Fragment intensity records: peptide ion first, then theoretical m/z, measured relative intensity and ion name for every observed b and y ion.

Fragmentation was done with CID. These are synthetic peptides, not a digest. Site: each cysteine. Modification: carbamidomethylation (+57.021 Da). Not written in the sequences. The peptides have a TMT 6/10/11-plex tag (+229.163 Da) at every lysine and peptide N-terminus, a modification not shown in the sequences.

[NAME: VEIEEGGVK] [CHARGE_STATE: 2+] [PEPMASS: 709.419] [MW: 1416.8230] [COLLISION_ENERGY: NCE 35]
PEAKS
329.239(32) b(1)+
376.276(57) y(1)+
458.281(88) b(2)+
475.344(11) y(2)+
480.782(2) y(7)++
532.366(20) y(3)+
545.303(3) y(8)++
571.365(42) b(3)+
589.387(100) y(4)+
700.408(96) b(4)+
718.430(45) y(5)+
829.450(90) b(5)+
847.472(73) y(6)+
886.472(18) b(6)+
943.493(36) b(7)+
960.556(75) y(7)+
1042.562(45) b(8)+
1089.599(74) y(8)+

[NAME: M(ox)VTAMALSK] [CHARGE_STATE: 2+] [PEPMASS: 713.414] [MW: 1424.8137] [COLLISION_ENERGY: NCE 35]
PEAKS
376.276(81) y(1)+
377.206(44) b(1)+
463.308(65) y(2)+
475.781(1) y(7)++
476.274(23) b(2)+
576.392(100) y(3)+
577.322(43) b(3)+
647.429(59) y(4)+
648.359(55) b(4)+
778.469(42) y(5)+
779.399(44) b(5)+
849.507(42) y(6)+
850.436(64) b(6)+
950.554(61) y(7)+
963.520(38) b(7)+
1049.623(53) y(8)+
1050.552(72) b(8)+

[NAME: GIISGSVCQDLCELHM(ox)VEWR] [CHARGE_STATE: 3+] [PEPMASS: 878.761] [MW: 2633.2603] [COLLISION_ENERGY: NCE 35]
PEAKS
361.198(62) y(2)+
400.276(19) b(2)+
437.205(12) y(6)++
490.241(25) y(3)+
513.360(31) b(3)+
589.309(31) y(4)+
600.392(19) b(4)+
638.284(12) y(9)++
657.413(12) b(5)+
694.826(19) y(10)++
736.345(38) y(5)+
744.445(44) b(6)+
816.369(12) y(12)++
843.514(81) b(7)+
896.384(12) y(13)++
949.969(69) b(15)++
986.488(19) y(7)+
989.434(6) y(15)++
1003.544(25) b(8)+
1023.486(44) b(16)++
1061.461(12) y(17)++
1073.021(44) b(17)++
1115.530(19) y(8)+
1118.003(6) y(18)++
1131.603(19) b(9)+
1137.542(100) b(18)++
1230.582(25) b(19)++
1246.630(62) b(10)+
1275.561(19) y(9)+
1359.714(25) b(11)+
1648.787(12) b(13)+
1761.871(19) b(14)+

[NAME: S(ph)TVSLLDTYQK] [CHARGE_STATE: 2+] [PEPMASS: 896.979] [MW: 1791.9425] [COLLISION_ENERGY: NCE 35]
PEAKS
376.276(26) y(1)+
397.169(7) b(1)+
442.240(1) y(5)++
498.216(3) b(2)+
504.334(12) y(2)+
555.324(2) y(7)++
597.285(33) b(3)+
598.840(1) y(8)++
667.398(19) y(3)+
684.317(3) b(4)+
768.445(100) y(4)+
797.401(7) b(5)+
883.472(33) y(5)+
910.485(18) b(6)+
996.556(45) y(6)+
1025.512(46) b(7)+
1109.640(22) y(7)+
1126.559(4) b(8)+
1196.672(40) y(8)+
1289.623(1) b(9)+
1295.741(13) y(9)+
1396.788(25) y(10)+
1417.681(10) b(10)+

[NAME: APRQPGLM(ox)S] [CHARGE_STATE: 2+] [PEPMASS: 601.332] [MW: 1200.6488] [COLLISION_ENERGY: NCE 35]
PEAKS
301.207(67) b(1)+
475.293(33) b(7)++
520.244(67) y(5)+
548.810(100) b(8)++
682.420(33) b(4)+
901.456(100) y(8)+

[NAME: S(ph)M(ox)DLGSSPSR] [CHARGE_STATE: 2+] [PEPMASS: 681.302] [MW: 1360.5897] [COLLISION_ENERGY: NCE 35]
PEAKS
262.151(2) y(2)+
352.190(1) y(7)++
359.204(17) y(3)+
397.169(12) b(1)+
446.236(18) y(4)+
533.268(9) y(5)+
544.204(3) b(2)+
590.289(24) y(6)+
659.231(81) b(3)+
703.373(100) y(7)+
772.315(15) b(4)+
818.400(9) y(8)+
829.336(6) b(5)+
916.368(4) b(6)+
965.436(15) y(9)+
1003.401(2) b(7)+
1187.485(3) b(9)+

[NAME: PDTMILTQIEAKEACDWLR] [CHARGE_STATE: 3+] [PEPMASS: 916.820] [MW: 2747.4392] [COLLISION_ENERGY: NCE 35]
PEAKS
288.203(2) y(2)+
442.250(23) b(2)+
474.282(38) y(3)+
475.213(10) y(7)++
543.298(7) b(3)+
589.309(4) y(4)+
653.842(2) y(8)++
674.338(13) b(4)+
689.361(22) y(9)++
749.340(6) y(5)+
753.882(4) y(10)++
787.422(16) b(5)+
810.424(5) y(11)++
820.377(14) y(6)+
874.454(9) y(12)++
900.506(18) b(6)+
924.977(3) y(13)++
949.420(7) y(7)+
965.042(10) b(13)++
981.519(8) y(14)++
1000.561(11) b(14)++
1001.554(8) b(7)+
1038.062(2) y(15)++
1080.576(9) b(15)++
1103.582(7) y(16)++
1129.612(12) b(8)+
1138.089(100) b(16)++
1154.106(45) y(17)++
1211.619(4) y(18)++
1231.129(7) b(17)++
1242.697(5) b(9)+
1287.671(23) b(18)++
1306.677(3) y(8)+
1371.739(7) b(10)+
1377.715(7) y(9)+
1442.776(2) b(11)+
1506.757(5) y(10)+
1619.841(2) y(11)+
1848.948(1) y(13)+

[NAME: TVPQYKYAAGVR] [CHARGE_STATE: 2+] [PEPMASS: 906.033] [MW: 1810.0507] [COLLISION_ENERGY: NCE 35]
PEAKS
331.218(17) b(1)+
402.246(10) y(4)+
430.286(29) b(2)+
473.283(4) y(5)+
578.837(3) y(8)++
588.363(2) b(6)++
636.346(5) y(6)+
642.867(1) y(9)++
655.398(3) b(4)+
669.895(2) b(7)++
691.393(57) y(10)++
705.413(5) b(8)++
740.932(22) b(9)++
769.443(7) b(10)++
818.461(16) b(5)+
993.604(5) y(7)+
1156.668(6) y(8)+
1175.719(5) b(6)+
1284.726(2) y(9)+
1338.782(3) b(7)+
1381.779(100) y(10)+
1409.819(3) b(8)+
1480.856(15) b(9)+
1636.946(8) b(11)+

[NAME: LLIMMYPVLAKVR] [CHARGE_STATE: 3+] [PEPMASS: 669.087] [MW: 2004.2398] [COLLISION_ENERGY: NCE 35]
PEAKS
274.187(2) y(2)+
316.226(2) y(3)++
343.254(24) b(1)+
351.745(2) y(4)++
408.287(6) y(5)++
456.338(31) b(2)+
457.821(10) y(6)++
506.347(51) y(7)++
569.422(36) b(3)+
587.879(27) y(8)++
631.445(8) y(3)+
653.399(10) y(9)++
700.463(55) b(4)+
702.482(27) y(4)+
718.920(50) y(10)++
775.462(49) y(11)++
815.566(23) y(5)+
831.503(100) b(5)+
866.537(25) b(11)++
914.635(11) y(6)+
916.071(21) b(12)++
994.567(50) b(6)+
1011.688(81) y(7)+
1174.751(14) y(8)+
1190.688(4) b(8)+
1303.772(1) b(9)+
1305.791(8) y(9)+
1436.832(6) y(10)+
1549.916(1) y(11)+

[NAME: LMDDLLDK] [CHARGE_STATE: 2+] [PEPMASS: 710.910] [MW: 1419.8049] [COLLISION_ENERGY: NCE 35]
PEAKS
343.254(24) b(1)+
359.239(3) y(4)++
376.276(100) y(1)+
474.295(18) b(2)+
491.303(20) y(2)+
589.322(96) b(3)+
604.387(15) y(3)+
704.349(22) b(4)+
717.471(61) y(4)+
817.433(18) b(5)+
832.498(66) y(5)+
930.517(19) b(6)+
947.525(18) y(6)+
1045.544(89) b(7)+
1078.565(27) y(7)+